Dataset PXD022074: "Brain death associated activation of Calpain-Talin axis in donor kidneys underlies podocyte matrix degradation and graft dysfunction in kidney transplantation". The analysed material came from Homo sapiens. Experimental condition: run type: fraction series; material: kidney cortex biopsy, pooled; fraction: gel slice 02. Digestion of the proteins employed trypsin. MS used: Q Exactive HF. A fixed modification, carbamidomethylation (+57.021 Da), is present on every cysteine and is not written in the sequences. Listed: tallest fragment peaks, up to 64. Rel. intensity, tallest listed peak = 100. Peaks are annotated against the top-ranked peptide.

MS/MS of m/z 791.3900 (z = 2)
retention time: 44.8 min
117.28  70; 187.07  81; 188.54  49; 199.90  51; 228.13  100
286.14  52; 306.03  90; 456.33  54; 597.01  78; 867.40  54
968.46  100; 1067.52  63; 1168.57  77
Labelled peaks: 867.40 (y7), 968.46 (y8 +T), 1067.52 (y9 +V), 1168.57 (y10 +T), 187.07 (b2 +GE), 286.14 (b3 +V), 228.13 (int. VQ)
Peptide call: GEVQTVTFDTEEVK [0.90]
PTMs: none; Formula: C68H108N16O27; Monoisotopic mass: 1580.7570 Da; Error: +5.3 ppm; Intensity explained: 57%; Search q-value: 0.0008; Protein match: Collagen alpha-1(XII) chain (COL12A1, Q99715); Species: Homo sapiens; Measured neutral mass: 1580.765 Da; Residues the ladder does not order: G1-E2, F8-K14